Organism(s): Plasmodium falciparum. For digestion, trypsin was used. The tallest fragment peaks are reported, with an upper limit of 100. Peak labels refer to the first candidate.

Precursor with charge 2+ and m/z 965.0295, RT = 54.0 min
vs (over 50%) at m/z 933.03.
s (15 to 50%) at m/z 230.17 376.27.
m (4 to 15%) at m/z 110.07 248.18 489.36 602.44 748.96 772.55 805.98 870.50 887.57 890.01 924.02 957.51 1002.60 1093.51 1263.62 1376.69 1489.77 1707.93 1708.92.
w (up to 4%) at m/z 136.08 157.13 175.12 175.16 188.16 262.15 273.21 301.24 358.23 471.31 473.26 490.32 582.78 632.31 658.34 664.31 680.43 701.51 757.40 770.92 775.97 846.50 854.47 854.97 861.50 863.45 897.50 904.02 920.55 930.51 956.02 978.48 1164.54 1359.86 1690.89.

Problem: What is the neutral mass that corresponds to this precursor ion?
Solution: 1928.044 Da; that is (m/z − 1.00728) times 2.

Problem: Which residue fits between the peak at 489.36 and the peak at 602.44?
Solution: The difference is 113.08, which corresponds to leucine or isoleucine (L/I), residue mass 113.08.

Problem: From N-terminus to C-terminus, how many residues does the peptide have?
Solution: A total of 12 residues.

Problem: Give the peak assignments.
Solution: y1 +K[TMT6plex] = 376.27, y2 +L = 489.36, y3 +L = 602.44, y4 +V = 701.51, y5 +A = 772.55, y6 +D = 887.57, y7 +D = 1002.60, y8 +K[TMT6plex] = 1359.86, y8^2+ = 680.43, y9^2+ +H = 748.96, y10^2+ +N = 805.98, y11^2+ +E = 870.50, b9^2+ = 664.31, y11-H2O^2+ = 861.50, b5-CH4SO = 863.45, b6-CH4SO = 978.48, b7-CH4SO = 1093.51, b8-CH4SO = 1164.54, b9-CH4SO = 1263.62, b10-CH4SO = 1376.69, b11-CH4SO = 1489.77, prec-CH4SO^2+ = 933.03, prec-H2O^2+ = 956.02, imm H = 110.07, cleaved tag = 230.17

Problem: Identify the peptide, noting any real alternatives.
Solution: [Acetyl]-M[Oxidation]ENHK[TMT6plex]DDAVLLK[TMT6plex]
Confidence: secure, 99%